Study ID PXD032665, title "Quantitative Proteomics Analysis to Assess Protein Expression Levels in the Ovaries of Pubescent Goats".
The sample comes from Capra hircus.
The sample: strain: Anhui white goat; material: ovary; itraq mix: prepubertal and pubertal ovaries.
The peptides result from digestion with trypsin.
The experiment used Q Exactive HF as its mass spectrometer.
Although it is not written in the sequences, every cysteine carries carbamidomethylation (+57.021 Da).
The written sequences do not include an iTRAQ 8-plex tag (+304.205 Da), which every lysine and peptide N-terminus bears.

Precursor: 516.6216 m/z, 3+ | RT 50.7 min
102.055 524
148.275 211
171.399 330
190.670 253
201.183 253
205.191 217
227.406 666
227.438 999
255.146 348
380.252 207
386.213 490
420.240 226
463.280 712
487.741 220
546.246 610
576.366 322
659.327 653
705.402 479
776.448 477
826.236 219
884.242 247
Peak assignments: y4 = 386.213, y5 +C = 546.246, y6 +L = 659.327, b2 +GT = 463.280, b3 +L = 576.366, b4 +E = 705.402, b5 +A = 776.448, y2-NH3 = 255.146, imm(E) = 102.055
First choice: GTLEALLCGGPR, high, 99%
Chemical formula: C59[13C]7H114N19[15N]O20S; Precursor mass error: -0.9 ppm; Intensity explained: 53%; Cleavages seen: 7 of 11; Source protein: Marginal zone B and B1 cell specific protein (MZB1, A0A452FTH6); Protein positions: 164-175; Taxon: Capra hircus; Measured neutral mass: 1546.843 Da